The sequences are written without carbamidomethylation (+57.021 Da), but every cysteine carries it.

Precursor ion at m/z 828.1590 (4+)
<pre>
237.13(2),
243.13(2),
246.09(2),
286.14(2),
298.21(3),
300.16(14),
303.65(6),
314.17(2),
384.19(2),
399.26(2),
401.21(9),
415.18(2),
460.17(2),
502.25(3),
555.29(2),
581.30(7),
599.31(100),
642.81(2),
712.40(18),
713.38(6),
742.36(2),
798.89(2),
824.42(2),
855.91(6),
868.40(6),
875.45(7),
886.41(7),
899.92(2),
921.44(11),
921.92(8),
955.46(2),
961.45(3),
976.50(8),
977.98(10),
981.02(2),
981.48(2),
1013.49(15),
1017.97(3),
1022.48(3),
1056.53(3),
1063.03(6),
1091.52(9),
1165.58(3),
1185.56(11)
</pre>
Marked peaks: y_3 +PER (401.21); y_4 +T (502.25); y_5++ +P (300.16); y_6 +I (712.40); y_7 +Y (875.45); y_8 +T (976.50); y_9 +D (1091.52); y_13++ (742.36); y_14++ +L (798.89); y_15++ +N (855.91); y_16++ +M (921.44); y_17++ +I (977.98); y_18++ +A (1013.49); y_19++ +V (1063.03); b_3 +LAL (298.21); b_6 +EGD (599.31); b_9 +TGE (886.41); b_11 +LG (1056.53); b_12 +E (1185.56); y_3-NH3 (384.19); b_6-H2O (581.30); b_9-H2O (868.40); b_10-H2O (981.48); internal LE (243.13); internal MN (246.09); internal GEV (286.14); internal LEGD (415.18)
Interpretation: LALEGDTGELGEVAIMNLADALDTYIPTPER + a sodium ion in place of a proton (+21.982 Da) (site open), 90%
Measured neutral mass: 3308.607 Da

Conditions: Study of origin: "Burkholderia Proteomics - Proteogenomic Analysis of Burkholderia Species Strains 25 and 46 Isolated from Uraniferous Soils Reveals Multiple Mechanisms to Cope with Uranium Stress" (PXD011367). Organism(s): Burkholderia sp. H5.7(2011). Conditions of this sample: strain: SRS-46; genome: SAMN08567954; material: cells; treatment: untreated (no uranium); dose: 0 µM uranium; time: 1 day; medium: 4 M medium with 0.04% yeast extract. The protein sample was treated with trypsin for digestion. Note that the instrument was Q Exactive.